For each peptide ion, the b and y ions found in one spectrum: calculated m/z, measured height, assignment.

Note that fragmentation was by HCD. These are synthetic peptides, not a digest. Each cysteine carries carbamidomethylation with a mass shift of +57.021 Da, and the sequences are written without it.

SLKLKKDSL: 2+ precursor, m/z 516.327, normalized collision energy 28
m/z = 132.102 int = 3 label = y(1)
m/z = 201.123 int = 18 label = b(2)
m/z = 219.134 int = 15 label = y(2)
m/z = 329.218 int = 6 label = b(3)
m/z = 334.161 int = 3 label = y(3)
m/z = 349.750 int = 2 label = b(6)^2
m/z = 407.263 int = 18 label = b(7)^2
m/z = 416.269 int = 100 label = y(7)^2
m/z = 442.302 int = 19 label = b(4)
m/z = 450.779 int = 34 label = b(8)^2
m/z = 462.256 int = 19 label = y(4)
m/z = 472.811 int = 18 label = y(8)^2
m/z = 570.397 int = 6 label = b(5)
m/z = 590.351 int = 34 label = y(5)
m/z = 698.492 int = 8 label = b(6)
m/z = 703.435 int = 65 label = y(6)
m/z = 813.519 int = 17 label = b(7)
m/z = 831.530 int = 56 label = y(7)
m/z = 900.551 int = 3 label = b(8)

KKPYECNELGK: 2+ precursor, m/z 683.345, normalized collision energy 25
m/z = 147.113 int = 2 label = y(1)
m/z = 204.134 int = 6 label = y(2)
m/z = 257.197 int = 32 label = b(2)
m/z = 317.218 int = 3 label = y(3)
m/z = 354.250 int = 1 label = b(3)
m/z = 446.261 int = 1 label = y(4)
m/z = 517.313 int = 1 label = b(4)
m/z = 525.240 int = 1 label = b(8)^2
m/z = 555.250 int = 31 label = y(9)^2
m/z = 560.304 int = 1 label = y(5)
m/z = 581.782 int = 1 label = b(9)^2
m/z = 610.292 int = 3 label = b(10)^2
m/z = 619.298 int = 39 label = y(10)^2
m/z = 646.356 int = 2 label = b(5)
m/z = 720.334 int = 3 label = y(6)
m/z = 849.377 int = 3 label = y(7)
m/z = 1012.440 int = 3 label = y(8)
m/z = 1049.472 int = 3 label = b(8)
m/z = 1109.493 int = 100 label = y(9)
m/z = 1162.556 int = 5 label = b(9)
m/z = 1219.578 int = 3 label = b(10)
m/z = 1237.588 int = 4 label = y(10)

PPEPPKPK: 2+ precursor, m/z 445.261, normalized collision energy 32
m/z = 147.113 int = 19 label = y(1)
m/z = 195.113 int = 10 label = b(2)
m/z = 244.166 int = 47 label = y(2)
m/z = 283.687 int = 10 label = y(5)^2
m/z = 324.155 int = 12 label = b(3)
m/z = 372.208 int = 8 label = b(7)^2
m/z = 372.261 int = 4 label = y(3)
m/z = 396.734 int = 26 label = y(7)^2
m/z = 421.208 int = 5 label = b(4)
m/z = 469.313 int = 8 label = y(4)
m/z = 566.366 int = 100 label = y(5)
m/z = 646.356 int = 29 label = b(6)
m/z = 695.409 int = 5 label = y(6)
m/z = 792.461 int = 36 label = y(7)

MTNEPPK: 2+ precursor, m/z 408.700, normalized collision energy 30
m/z = 147.113 int = 53 label = y(1)
m/z = 233.095 int = 16 label = b(2)
m/z = 244.166 int = 26 label = y(2)
m/z = 341.218 int = 100 label = y(3)
m/z = 584.304 int = 22 label = y(5)
m/z = 685.352 int = 56 label = y(6)

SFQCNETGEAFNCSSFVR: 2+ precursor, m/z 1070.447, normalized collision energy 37
m/z = 175.119 int = 80 label = y(1)
m/z = 235.108 int = 37 label = b(2)
m/z = 274.187 int = 18 label = y(2)
m/z = 363.166 int = 18 label = b(3)
m/z = 421.256 int = 17 label = y(3)
m/z = 508.288 int = 22 label = y(4)
m/z = 523.197 int = 7 label = b(4)
m/z = 595.320 int = 32 label = y(5)
m/z = 755.350 int = 30 label = y(6)
m/z = 766.282 int = 5 label = b(6)
m/z = 869.393 int = 55 label = y(7)
m/z = 1016.462 int = 85 label = y(8)
m/z = 1087.499 int = 100 label = y(9)
m/z = 1216.542 int = 30 label = y(10)
m/z = 1273.563 int = 94 label = y(11)
m/z = 1374.611 int = 92 label = y(12)
m/z = 1503.653 int = 34 label = y(13)
m/z = 1617.696 int = 16 label = y(14)
m/z = 1777.727 int = 18 label = y(15)

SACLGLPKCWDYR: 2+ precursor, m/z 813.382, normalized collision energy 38
m/z = 159.076 int = 6 label = b(2)
m/z = 175.119 int = 42 label = y(1)
m/z = 319.107 int = 25 label = b(3)
m/z = 338.182 int = 100 label = y(2)
m/z = 489.213 int = 5 label = b(5)
m/z = 512.737 int = 7 label = y(7)^2
m/z = 799.319 int = 19 label = y(5)
m/z = 1024.467 int = 85 label = y(7)
m/z = 1137.551 int = 6 label = y(8)
m/z = 1194.572 int = 36 label = y(9)
m/z = 1307.656 int = 6 label = y(10)

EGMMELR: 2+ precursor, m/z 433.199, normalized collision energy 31
m/z = 175.119 int = 26 label = y(1)
m/z = 187.071 int = 8 label = b(2)
m/z = 274.647 int = 6 label = y(4)^2
m/z = 288.203 int = 75 label = y(2)
m/z = 318.112 int = 1 label = b(3)
m/z = 340.167 int = 3 label = y(5)^2
m/z = 417.246 int = 87 label = y(3)
m/z = 548.286 int = 100 label = y(4)
m/z = 679.327 int = 21 label = y(5)
m/z = 736.348 int = 16 label = y(6)

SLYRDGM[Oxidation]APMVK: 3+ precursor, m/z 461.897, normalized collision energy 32
m/z = 147.113 int = 53 label = y(1)
m/z = 201.123 int = 24 label = b(2)
m/z = 237.641 int = 6 label = y(4)^2
m/z = 246.181 int = 29 label = y(2)
m/z = 377.222 int = 7 label = y(3)
m/z = 474.274 int = 31 label = y(4)
m/z = 510.752 int = 7 label = y(9)^2
m/z = 545.312 int = 9 label = y(5)
m/z = 592.284 int = 100 label = y(10)^2
m/z = 635.315 int = 6 label = b(5)
m/z = 648.826 int = 8 label = y(11)^2
m/z = 692.336 int = 12 label = b(6)
m/z = 692.347 int = 12 label = y(6)
m/z = 749.368 int = 5 label = y(7)
m/z = 839.372 int = 3 label = b(7)
m/z = 864.395 int = 3 label = y(8)
m/z = 910.409 int = 10 label = b(8)

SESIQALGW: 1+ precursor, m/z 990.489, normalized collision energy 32
m/z = 205.097 int = 24 label = y(1)
m/z = 217.082 int = 54 label = b(2)
m/z = 262.119 int = 56 label = y(2)
m/z = 304.114 int = 100 label = b(3)
m/z = 375.203 int = 19 label = y(3)
m/z = 417.198 int = 33 label = b(4)
m/z = 446.240 int = 10 label = y(4)
m/z = 545.257 int = 32 label = b(5)
m/z = 574.298 int = 14 label = y(5)
m/z = 616.294 int = 88 label = b(6)
m/z = 729.378 int = 10 label = b(7)
m/z = 786.399 int = 7 label = b(8)